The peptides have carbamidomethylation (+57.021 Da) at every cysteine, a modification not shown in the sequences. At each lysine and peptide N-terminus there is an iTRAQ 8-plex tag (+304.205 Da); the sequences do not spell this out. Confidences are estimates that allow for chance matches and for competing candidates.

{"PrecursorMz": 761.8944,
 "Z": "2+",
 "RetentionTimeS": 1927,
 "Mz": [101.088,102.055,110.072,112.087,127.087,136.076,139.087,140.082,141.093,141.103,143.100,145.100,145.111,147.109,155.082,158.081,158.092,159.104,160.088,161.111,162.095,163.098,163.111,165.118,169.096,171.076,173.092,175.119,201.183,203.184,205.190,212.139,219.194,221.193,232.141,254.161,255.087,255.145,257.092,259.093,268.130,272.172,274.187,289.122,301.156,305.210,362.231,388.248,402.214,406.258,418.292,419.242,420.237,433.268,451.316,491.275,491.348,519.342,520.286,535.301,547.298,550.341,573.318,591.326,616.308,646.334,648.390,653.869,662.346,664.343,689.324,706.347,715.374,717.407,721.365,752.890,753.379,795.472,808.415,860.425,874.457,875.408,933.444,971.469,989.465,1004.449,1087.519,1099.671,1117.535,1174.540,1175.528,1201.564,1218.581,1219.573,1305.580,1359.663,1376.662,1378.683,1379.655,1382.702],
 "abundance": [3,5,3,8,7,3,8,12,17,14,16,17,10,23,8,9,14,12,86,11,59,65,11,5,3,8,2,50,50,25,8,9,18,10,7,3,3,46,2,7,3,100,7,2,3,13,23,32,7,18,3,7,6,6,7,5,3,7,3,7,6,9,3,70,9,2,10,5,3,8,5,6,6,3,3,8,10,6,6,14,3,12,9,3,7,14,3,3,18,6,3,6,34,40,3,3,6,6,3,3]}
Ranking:
  TLECVSAGEPR (high)
Mods: only the fixed ones
Formula: C56[13C]7H107N18[15N]O22S
Calculated monoisotopic mass: 1521.7764 Da
Precursor mass error: -1.4 ppm
Share of listed intensity explained: 26%
Taxon: Homo sapiens
Order not shown by the fragments: S6-E9
Fragment annotation: y1+ (175.12), y2+ (272.17), y6+ (616.31), y7+ (715.37), y8+ (875.41), y9+ (1004.45), y10+ (1117.54), b1+ (406.26), b2+ (519.34), b3+ (648.39), b4+ (808.42), y1-NH3+ (158.09), y2-H2O+ (254.16), y2-NH3+ (255.15), a2+ (491.35), precursor-H2O++ (752.89), precursor-NH3++ (753.38), imm E (102.06), imm R-NH3 (112.09)

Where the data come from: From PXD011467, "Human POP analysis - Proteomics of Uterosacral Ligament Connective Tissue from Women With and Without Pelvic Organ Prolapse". The sample derives from Homo sapiens. Experimental condition: material: uterosacral ligament connective tissue. The protease here was trypsin. The peptides were measured on Q Exactive.